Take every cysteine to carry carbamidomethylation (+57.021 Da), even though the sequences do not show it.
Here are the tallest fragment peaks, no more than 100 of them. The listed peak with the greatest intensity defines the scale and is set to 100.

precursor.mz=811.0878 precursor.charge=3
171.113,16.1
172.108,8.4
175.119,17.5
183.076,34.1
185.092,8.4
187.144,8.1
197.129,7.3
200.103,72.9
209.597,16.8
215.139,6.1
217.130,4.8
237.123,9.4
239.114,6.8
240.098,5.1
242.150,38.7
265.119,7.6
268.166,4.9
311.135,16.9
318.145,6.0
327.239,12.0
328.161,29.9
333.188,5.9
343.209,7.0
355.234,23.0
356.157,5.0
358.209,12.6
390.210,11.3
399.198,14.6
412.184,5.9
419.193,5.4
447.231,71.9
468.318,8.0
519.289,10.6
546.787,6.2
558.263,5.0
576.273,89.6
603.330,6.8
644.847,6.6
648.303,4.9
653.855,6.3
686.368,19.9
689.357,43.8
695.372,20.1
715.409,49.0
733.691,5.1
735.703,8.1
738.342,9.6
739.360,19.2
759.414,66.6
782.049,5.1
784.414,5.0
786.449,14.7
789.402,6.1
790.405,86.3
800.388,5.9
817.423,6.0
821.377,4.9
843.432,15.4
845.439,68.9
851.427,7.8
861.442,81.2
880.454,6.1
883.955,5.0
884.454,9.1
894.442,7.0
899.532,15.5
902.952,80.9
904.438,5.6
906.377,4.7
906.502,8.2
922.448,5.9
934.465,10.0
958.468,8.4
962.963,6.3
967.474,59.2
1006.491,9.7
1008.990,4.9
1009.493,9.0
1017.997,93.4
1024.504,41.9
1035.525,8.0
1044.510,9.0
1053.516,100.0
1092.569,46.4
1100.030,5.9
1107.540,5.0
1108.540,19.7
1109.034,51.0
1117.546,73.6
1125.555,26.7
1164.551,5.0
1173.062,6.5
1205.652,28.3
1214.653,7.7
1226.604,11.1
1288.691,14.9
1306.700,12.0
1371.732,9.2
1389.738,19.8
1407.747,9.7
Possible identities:
  GIAILATHEGELTTYATIEGGSAR (very strong, 99%)
Modified residues: none | Elemental formula: C105H171N29O37 | Mass error: +1.0 ppm | Matched intensity: 39% | Bond coverage: 17 of 23 | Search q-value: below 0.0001 | Observed mass: 2430.242 Da | Residues whose order the peaks leave open: G1-I2, A6-E9, G10-E11, S22-A23
Interpreted peaks: y6 (576.27) | y8 (790.41) | y9 (861.44) | y5 (447.23) | b11 (1092.57) | y7 (689.36) | y10 (1024.50) | b3 (242.15) | b12 (1205.65) | y11 (1125.56) | b4 (355.23) | b14-18^2 (695.37) | b14-18 (1389.74) | y1 (175.12) | b2 (171.11) | y9-18 (843.43) | b13-18 (1288.69) | b13 (1306.70) | a4 (327.24) | y4 (390.21) | y12 (1226.60) | b14 (1407.75) | y10-18 (1006.49) | b9 (906.50) | b5 (468.32) | b12^2 (603.33) | b13-18^2 (644.85) | b13^2 (653.86) | b11^2 (546.79) | y3 (333.19) | y11-18 (1107.54) | y6-18 (558.26)

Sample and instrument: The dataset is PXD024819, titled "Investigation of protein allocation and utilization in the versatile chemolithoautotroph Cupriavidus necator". Taxonomy: Cupriavidus necator H16. Sample conditions: strain: H16 (DSM 428); genome: GCA_000009285.2; material: whole cells; setting: chemostat steady state; medium: minimal medium, ammonium limitation (fructose carbon source); dilution rate: 0.20 per hour. The digestion used trypsin. Fragmentation was carried out by HCD, with Q Exactive HF as the instrument.